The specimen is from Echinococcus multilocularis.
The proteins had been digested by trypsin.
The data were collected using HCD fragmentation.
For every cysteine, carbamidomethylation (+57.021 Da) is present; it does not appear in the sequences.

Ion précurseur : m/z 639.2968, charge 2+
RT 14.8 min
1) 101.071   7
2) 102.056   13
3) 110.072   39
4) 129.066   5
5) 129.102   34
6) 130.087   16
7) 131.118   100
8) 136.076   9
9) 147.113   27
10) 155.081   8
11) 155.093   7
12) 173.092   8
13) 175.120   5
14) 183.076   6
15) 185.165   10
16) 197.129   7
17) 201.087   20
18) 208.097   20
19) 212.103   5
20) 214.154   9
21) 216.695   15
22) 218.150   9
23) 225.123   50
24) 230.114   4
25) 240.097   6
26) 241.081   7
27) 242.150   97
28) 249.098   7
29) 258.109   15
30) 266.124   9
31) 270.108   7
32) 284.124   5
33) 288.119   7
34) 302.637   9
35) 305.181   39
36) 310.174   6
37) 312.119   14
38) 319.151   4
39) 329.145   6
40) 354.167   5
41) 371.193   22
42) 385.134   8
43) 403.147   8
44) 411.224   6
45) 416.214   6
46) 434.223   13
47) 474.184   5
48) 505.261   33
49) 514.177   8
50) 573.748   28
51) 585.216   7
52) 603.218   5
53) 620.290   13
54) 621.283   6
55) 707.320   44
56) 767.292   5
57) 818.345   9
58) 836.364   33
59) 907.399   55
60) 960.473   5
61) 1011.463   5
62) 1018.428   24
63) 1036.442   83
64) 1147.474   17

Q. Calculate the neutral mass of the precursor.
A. It comes to 1276.579 Da, via (m/z − 1.00728) × 2.

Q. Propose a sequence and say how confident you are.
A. LQEAESDAESAK
Chance of being right: 0.99

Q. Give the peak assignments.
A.
m/z 147.113: y1
m/z 218.150: y2
m/z 305.181: y3
m/z 434.223: y4
m/z 505.261: y5
m/z 620.290: y6
m/z 707.320: y7
m/z 354.167: y7²⁺
m/z 836.364: y8
m/z 907.399: y9
m/z 1036.442: y10
m/z 242.150: b2
m/z 371.193: b3
m/z 129.102: y1-H2O
m/z 130.087: y1-NH3
m/z 416.214: y4-H2O
m/z 818.345: y8-H2O
m/z 1018.428: y10-H2O
m/z 1147.474: y11-NH3
m/z 573.748: y11-H2O²⁺
m/z 225.123: b2-NH3
m/z 214.154: a2
m/z 173.092: int EA-CO
m/z 183.076: int EA-H2O
m/z 201.087: int EA
m/z 230.114: int QE-CO
m/z 240.097: int QE-H2O
m/z 258.109: int QE
m/z 270.108: int AES-H2O
m/z 288.119: int AES
m/z 329.145: int QEA
m/z 403.147: int AESD
m/z 101.071: Imm-Q
m/z 102.056: Imm-E

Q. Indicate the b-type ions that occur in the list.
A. b2 and b3.

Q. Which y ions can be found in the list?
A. y1, y2, y3, y4, y5, y6, y7, y8, y9 and y10.